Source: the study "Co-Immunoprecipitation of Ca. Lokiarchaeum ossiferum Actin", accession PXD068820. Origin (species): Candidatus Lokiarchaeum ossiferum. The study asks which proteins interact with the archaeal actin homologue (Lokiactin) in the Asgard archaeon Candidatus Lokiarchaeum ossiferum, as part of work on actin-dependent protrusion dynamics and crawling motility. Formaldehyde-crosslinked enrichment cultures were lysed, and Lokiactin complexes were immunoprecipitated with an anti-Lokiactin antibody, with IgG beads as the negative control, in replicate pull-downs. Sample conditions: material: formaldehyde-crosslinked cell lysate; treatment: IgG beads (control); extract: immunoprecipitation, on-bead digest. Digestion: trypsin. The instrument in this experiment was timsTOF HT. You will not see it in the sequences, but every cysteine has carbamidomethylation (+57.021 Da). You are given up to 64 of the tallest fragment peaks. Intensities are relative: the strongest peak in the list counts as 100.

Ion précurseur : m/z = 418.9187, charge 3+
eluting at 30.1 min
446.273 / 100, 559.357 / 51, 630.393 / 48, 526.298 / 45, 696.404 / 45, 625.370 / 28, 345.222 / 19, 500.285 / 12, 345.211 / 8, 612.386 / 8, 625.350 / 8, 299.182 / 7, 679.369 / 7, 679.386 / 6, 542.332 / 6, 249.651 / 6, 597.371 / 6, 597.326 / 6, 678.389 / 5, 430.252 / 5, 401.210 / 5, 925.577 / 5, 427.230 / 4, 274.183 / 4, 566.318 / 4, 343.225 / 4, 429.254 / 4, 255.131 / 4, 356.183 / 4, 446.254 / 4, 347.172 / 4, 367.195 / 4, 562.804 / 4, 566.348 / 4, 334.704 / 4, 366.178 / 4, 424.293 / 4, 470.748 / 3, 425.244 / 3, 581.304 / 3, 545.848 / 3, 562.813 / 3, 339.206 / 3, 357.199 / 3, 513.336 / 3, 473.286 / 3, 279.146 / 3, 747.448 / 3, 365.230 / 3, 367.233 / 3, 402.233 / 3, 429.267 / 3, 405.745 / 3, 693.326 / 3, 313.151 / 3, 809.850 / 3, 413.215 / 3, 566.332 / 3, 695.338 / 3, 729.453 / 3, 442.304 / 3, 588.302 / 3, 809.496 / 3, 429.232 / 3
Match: SNKPVVAITAVR
Conf.: 99%
Modified residues: none
Precursor mass error: -9.0 ppm
Intensity explained: 69%
Bond coverage: 8 of 11
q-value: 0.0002
Source protein: GTPase (NEF87_004676, A0ABY6I0P9)
Position in protein: 124-135
Measured neutral mass: 1253.734 Da
Residues the ladder does not order: S1-K3, V11-R12
Peak labels: y2 +VR 274.183, y3 +A 345.222, y4 +T 446.273, y5 +I 559.357, y6 +A 630.393, y7 +V 729.453, y7(2+) 365.230, y9 +PV 925.577, b4 427.230, b5 +V 526.298, b6 +V 625.370, b7 +A 696.404, b8 +I 809.496, y5-17 542.332, y6-18 612.386, b3-17 313.151, b7-18 678.389, b7-17 679.369, a6 597.371, internal-PVVA 367.233, internal-KPVV 424.293